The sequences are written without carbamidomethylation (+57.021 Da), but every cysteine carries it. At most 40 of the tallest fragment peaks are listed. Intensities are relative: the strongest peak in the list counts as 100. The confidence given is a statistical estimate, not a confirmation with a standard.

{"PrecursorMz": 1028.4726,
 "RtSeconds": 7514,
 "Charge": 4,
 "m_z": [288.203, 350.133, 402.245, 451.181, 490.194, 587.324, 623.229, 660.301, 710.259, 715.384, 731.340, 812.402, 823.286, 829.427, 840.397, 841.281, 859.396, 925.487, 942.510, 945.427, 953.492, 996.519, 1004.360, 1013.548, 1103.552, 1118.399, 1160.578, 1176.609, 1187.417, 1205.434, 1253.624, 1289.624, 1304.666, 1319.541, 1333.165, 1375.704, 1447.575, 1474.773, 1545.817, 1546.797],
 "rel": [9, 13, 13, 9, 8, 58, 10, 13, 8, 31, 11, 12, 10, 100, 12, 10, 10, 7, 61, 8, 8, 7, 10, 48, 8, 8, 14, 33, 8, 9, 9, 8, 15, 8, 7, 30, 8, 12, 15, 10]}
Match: SFDTGDSMYNSLESASVDAVMDDKAVAQYAINQGQNLR (confidence 0.99)
Modified residues: none
Chemical formula: C172H268N48O65S2
Error: +0.7 ppm
Share of listed intensity explained: 84%
Backbone bonds with an ion: 22 of 37
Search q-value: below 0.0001
Neutral mass: 4109.861 Da
Stretches of unproven order: S1-D3, G5-D6, M8-Y9, L12-E13, S14-A15, S16-V17, D18-K24, G34-Q35, L37-R38
What each peak is: 288.203 [y2], 350.133 [b3], 402.245 [y3], 451.181 [b4], 490.194 [b5-H2O], 587.324 [y5], 623.229 [b6], 710.259 [b7], 715.384 [y6], 812.402 [y7-NH3], 823.286 [b8-H2O], 829.427 [y7], 925.487 [y8-NH3], 942.510 [y8], 996.519 [y9-NH3], 1004.360 [b9], 1013.548 [y9], 1118.399 [b10], 1160.578 [y21^2], 1176.609 [y10], 1187.417 [b11-H2O], 1205.434 [b11], 1253.624 [y23^2], 1304.666 [y11], 1375.704 [y12], 1447.575 [b13], 1474.773 [y13], 1545.817 [y14]

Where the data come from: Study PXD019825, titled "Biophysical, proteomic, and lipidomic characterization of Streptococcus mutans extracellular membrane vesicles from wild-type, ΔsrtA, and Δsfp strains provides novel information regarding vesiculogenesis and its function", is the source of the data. Sample organism: Streptococcus mutans serotype C. Digested with trypsin. The instrument in this experiment was Q Exactive HF.